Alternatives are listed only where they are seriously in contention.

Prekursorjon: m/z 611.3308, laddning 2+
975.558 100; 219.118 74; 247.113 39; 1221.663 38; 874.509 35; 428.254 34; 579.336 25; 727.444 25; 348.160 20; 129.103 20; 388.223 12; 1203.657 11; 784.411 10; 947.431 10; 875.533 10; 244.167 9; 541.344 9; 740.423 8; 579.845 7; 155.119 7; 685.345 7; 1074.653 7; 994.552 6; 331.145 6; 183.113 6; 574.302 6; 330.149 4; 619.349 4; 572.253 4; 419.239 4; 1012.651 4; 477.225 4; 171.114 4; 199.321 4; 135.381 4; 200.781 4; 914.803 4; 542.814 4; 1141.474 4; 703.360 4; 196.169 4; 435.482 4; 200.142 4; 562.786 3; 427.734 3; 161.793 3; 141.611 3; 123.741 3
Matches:
1. M(+15.99)VTFSVIPSPK 99%
Modifications: oxidation on M1
Monoisotopic mass: 1220.6475 Da
Intensity explained: 70%
Backbone bonds with an ion: 5 of 10
Source protein: Tubulin beta chain (Btub, D9YM19)
Position in protein: 157-167
Cleavage: one end was not made by the enzyme
Marked peaks:
129.10 → y1-H2O
183.11 → b2-CH4SO
219.12 → a2
244.17 → y2
247.11 → b2
330.15 → b3-H2O
348.16 → b3
428.25 → y4
477.23 → b4-H2O
579.34 → prec-CH4SO++
727.44 → y7
874.51 → y8
975.56 → y9
1221.66 → prec

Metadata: The material is from Diplonema papillatum. The sample: strain: ATCC 50162; material: cells; medium: ocean salt medium with 1% horse serum and 0.04% yeast extract; time: late exponential phase. Protease: trypsin. The instrument in this experiment was LTQ Orbitrap Elite. Processing: isotope clusters collapsed and converted to charge 1; other peaks left as measured.